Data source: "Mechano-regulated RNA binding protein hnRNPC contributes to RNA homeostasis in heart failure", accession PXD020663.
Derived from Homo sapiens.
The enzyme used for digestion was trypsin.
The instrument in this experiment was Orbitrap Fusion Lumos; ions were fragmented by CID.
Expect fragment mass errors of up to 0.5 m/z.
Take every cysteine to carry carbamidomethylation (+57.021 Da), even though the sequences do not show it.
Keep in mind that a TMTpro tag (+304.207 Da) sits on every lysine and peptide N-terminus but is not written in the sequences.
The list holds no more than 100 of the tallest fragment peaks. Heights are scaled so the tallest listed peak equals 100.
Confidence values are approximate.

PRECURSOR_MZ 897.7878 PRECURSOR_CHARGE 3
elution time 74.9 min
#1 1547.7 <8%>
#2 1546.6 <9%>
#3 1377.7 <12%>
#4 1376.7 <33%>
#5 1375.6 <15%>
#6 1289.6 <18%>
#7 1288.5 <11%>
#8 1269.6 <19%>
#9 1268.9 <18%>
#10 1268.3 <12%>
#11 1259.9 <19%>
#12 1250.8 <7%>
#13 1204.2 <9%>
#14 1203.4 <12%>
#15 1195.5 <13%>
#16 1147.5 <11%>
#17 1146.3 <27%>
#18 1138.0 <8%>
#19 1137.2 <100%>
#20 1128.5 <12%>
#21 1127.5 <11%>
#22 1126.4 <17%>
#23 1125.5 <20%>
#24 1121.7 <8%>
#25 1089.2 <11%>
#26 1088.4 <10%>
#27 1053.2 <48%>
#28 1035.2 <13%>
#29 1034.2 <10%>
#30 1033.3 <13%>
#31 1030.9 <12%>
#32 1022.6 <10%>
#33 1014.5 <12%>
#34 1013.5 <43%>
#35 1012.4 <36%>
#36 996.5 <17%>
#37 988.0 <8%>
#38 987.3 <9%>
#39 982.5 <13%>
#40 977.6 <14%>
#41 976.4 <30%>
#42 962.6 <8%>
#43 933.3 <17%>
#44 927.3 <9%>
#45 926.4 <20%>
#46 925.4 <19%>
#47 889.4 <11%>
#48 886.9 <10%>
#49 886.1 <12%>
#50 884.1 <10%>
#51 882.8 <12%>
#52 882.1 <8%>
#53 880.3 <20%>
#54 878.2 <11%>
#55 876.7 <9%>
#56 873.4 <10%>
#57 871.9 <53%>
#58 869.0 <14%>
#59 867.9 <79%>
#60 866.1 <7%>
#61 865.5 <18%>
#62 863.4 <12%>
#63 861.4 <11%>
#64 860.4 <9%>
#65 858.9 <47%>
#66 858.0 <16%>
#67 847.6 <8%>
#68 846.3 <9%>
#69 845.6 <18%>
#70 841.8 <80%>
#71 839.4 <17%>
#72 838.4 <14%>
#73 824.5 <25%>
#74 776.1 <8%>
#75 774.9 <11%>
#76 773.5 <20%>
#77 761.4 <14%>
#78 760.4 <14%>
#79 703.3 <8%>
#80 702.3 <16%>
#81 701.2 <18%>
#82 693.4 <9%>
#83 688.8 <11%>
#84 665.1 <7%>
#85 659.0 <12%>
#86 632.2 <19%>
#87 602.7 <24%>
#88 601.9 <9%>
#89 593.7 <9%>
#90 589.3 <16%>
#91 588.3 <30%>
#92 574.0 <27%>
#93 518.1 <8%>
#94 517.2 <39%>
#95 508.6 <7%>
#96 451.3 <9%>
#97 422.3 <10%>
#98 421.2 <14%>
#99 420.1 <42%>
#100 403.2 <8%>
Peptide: DPDQTDGLGLSYLSSHIANVER
Confidence in the match: very strong
Modifications: only the fixed ones | Formula: C109[13C]7H184N30[15N]2O41 | Mass error: -2.1 ppm | Backbone bonds with an ion: 16 of 21 | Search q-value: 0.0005 | Taxon: Homo sapiens | Precursor neutral mass: 2690.342 Da
Marked peaks:
  403.2 y3
  588.3 y5
  701.2 y6
  838.4 y7
  925.4 y8
  1012.4 y9
  1125.5 y10
  1288.5 y11
  1375.6 y12
  773.5 y14++
  858.9 y16++
  1030.9 y19++
  420.1 b1
  632.2 b3
  760.4 b4
  861.4 b5
  976.4 b6
  1203.4 b9
  1128.5 b8-H2O
  693.4 b11-H2O++
  774.9 b12-H2O++
  517.2 y4 or b2
  421.2 b1 M+1
  977.6 b6 M+1
  1126.4 y10 M+1